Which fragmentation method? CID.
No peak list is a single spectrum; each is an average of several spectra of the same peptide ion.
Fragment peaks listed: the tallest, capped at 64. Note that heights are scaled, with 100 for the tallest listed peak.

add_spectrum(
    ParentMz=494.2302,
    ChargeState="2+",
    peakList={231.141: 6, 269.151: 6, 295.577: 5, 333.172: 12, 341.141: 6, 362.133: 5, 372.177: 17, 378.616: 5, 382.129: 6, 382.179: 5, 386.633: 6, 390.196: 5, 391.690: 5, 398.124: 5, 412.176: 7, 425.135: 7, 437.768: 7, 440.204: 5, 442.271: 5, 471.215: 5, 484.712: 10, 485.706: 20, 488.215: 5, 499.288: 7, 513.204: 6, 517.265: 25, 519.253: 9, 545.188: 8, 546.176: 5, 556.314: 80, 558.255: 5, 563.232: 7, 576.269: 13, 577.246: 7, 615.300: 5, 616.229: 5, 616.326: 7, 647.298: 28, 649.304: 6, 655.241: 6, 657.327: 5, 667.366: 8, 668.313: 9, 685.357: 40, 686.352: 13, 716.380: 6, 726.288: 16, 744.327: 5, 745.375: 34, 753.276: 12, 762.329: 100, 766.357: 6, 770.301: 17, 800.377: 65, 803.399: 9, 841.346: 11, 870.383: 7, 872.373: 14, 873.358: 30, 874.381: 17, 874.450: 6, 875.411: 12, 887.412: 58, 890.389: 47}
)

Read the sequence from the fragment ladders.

Charge 2+ and m/z 494.2302 put the neutral mass of the precursor at 986.446 Da.

y-ion series, C-terminus onward, starting at 19.018 (water plus a proton):
y 333.172: +314.154 = a gap that could be Q + W
y 519.253: +186.081 = W
y 576.269: +57.016 = G
y 647.298: +71.029 = A
y 762.329: +115.031 = D
y 890.389: +128.060 = Q
Subtracting the last y ion from MH+: 97.06 = P

Series: b; read from: N-terminus; start: a proton (1.007):
b 341.141: +340.134 = a gap (residues unknown)
b 412.176: +71.035 = A
b 770.301: +358.125 = a gap (residues unknown)
b 841.346: +71.045 = A
From the final b ion to the full peptide (MH+, water subtracted): 128.10 = K

Joining the ladders at b 770.301 and y 333.172: 115.01 = D

It matches PQDAGWDAK, which is 986.446 Da by calculation.

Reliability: 99%
What each peak is: 762.329 is y7, 890.389 is y8, 873.358 is y8-NH3, 647.298 is y6, 485.706 is precursor-NH3^2+, 770.301 is b7, 872.373 is y8-H2O, 576.269 is y5, 333.172 is y3, 753.276 is b7-NH3, 841.346 is b8, 519.253 is y4, 412.176 is b4, 341.141 is b3, 558.255 is y5-H2O, 744.327 is y7-H2O